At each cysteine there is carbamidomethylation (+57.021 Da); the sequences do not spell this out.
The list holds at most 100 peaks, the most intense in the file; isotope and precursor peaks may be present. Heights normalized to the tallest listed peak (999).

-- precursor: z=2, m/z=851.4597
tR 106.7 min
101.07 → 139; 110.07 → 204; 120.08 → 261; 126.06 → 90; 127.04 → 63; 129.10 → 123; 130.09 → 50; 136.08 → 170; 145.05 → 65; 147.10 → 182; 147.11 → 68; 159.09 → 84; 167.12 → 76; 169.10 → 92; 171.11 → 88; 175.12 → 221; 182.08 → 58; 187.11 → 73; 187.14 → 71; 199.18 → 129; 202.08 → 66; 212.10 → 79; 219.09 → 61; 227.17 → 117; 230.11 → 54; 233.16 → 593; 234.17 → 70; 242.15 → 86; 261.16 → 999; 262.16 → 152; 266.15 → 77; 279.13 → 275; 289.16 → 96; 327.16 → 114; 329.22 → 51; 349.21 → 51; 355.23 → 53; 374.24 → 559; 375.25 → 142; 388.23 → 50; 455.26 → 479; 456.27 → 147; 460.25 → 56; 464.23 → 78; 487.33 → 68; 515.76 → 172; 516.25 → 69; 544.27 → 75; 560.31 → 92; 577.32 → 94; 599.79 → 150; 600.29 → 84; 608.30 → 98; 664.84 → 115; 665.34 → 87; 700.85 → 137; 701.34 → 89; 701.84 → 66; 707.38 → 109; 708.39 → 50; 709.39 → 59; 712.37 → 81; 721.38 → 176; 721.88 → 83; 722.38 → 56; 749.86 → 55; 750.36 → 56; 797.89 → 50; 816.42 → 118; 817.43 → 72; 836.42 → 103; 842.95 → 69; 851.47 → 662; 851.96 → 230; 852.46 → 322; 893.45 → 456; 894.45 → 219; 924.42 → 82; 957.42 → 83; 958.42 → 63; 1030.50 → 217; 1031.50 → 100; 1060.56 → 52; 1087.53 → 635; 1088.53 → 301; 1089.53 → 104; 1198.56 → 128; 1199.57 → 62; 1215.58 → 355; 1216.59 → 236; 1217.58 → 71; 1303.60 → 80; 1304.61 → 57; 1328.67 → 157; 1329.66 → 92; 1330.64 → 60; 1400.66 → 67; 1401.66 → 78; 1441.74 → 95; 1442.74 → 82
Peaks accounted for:
imm Q	101.07
imm H	110.07
imm F	120.08
y1	175.12
internal-IL-CO	199.18
internal-IL	227.17
a2	233.16
a2 isotope	234.17
internal-LQ	242.15
b2	261.16
b2 isotope	262.16
y2	289.16
internal-LLQ	355.23
b3	374.24
b3 isotope	375.25
y3	388.23
b4	487.33
y9 2+	515.76
y10 2+	544.27
y5	560.31
y11-NH3 2+	599.79
y11-NH3 2+ isotope	600.29
y11 2+	608.30
y12 2+	664.84
y12 2+ isotope	665.34
y6	707.38
y6 isotope	708.39
y13-H2O 2+	712.37
y13 2+	721.38
y7	836.42
p-NH3 2+	842.95
y8	893.45
y8 isotope	894.45
y9	1030.50
y9 isotope	1031.50
y10	1087.53
y10 isotope	1088.53
y10 2nd isotope	1089.53
y11-NH3	1198.56
y11-NH3 isotope	1199.57
y11	1215.58
y11 isotope	1216.59
y12	1328.67
y13	1441.74
y13 isotope	1442.74
Assignment: FILLQGHGEFATVNR (prob. 0.99)
Mods: none
Theoretical neutral mass: 1700.8998 Da
Mass error: +2.9 ppm
Intensity explained: 59%
Bonds covered: 12 of 14
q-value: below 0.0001
From protein: Intraflagellar transport protein 25 (IFT25, B8LIX8)
Location: 114-128
Taxon: Chlamydomonas reinhardtii
Neutral mass: 1700.905 Da

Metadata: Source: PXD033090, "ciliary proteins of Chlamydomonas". Sample source (organism): Chlamydomonas reinhardtii. The sample: strain: 21gr (CC-1690, mt+); genotype: wild type; material: cilia. The digestion used trypsin. Fragmentation: HCD; instrument: Q Exactive HF.